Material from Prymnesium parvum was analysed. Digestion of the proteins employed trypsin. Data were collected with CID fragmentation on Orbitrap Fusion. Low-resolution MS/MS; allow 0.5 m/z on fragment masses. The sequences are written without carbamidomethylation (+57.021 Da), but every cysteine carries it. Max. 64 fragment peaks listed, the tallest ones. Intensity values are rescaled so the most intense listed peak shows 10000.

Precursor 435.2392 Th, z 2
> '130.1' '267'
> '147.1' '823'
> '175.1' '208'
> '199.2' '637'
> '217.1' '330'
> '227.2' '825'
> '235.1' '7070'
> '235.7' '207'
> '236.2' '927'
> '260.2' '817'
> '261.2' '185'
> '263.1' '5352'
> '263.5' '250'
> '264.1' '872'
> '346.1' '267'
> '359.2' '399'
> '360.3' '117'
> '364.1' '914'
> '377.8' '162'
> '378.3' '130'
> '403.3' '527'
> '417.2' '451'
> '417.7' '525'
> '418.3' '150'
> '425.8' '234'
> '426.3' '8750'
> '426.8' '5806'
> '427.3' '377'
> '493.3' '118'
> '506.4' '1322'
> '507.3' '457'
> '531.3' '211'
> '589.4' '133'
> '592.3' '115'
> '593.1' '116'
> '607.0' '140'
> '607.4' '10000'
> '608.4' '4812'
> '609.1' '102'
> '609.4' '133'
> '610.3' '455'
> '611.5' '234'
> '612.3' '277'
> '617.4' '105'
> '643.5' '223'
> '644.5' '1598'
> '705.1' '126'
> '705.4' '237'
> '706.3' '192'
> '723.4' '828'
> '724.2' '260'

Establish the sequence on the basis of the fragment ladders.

The 2+ precursor at m/z 435.2392 corresponds to a neutral mass of 868.464 Da.

y ladder from the C-terminus, baseline water + proton = 19.018:
y1 147.1: +128.1 = K/Q
y2 260.2: +113.1 = L/I
y3 359.2: +99.0 = V
y4 506.4: +147.2 = F
y5 607.4: +101.0 = T
Delta (MH+ - last y): 262.1 = a gap, perhaps D + F, or D + M(+15.99), or M + M, or V + Y

The b ladder begins at 1.007 (a proton) and is read from the N-terminus:
b2 263.1: +262.1 = a gap, perhaps D + F, or D + M(+15.99), or M + M, or V + Y
b3 364.1: +101.0 = T
b5 610.3: +246.2 = a gap, perhaps D + M, or F + V, or M(+15.99) + V
b6 723.4: +113.1 = L/I
MH+ minus water minus the last b ion: 128.1 = K/Q

Reading, N- to C-terminus: <262.1>TFVL(K/Q) (unresolved stretches are given as masses). I and L are not distinguished.

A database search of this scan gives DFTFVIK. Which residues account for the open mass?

262.1: DF, 262.095 by calculation
Peptide mass: 868.469 Da (calculated).

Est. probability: 99%
Assignments: y1 147.1 | y2 260.2 | y3 359.2 | y4 506.4 | y5 607.4 | b2 263.1 | b3 364.1 | b5 610.3 | b6 723.4 | y1-NH3 130.1 | b3-H2O 346.1 | b6-H2O 705.4 | a2 235.1 | precursor-H2O²⁺ 426.3 | y3 M+1 360.3 | y4 M+1 507.3 | y5 M+1 608.4 | b5 M+1 611.5 | b6 M+1 724.2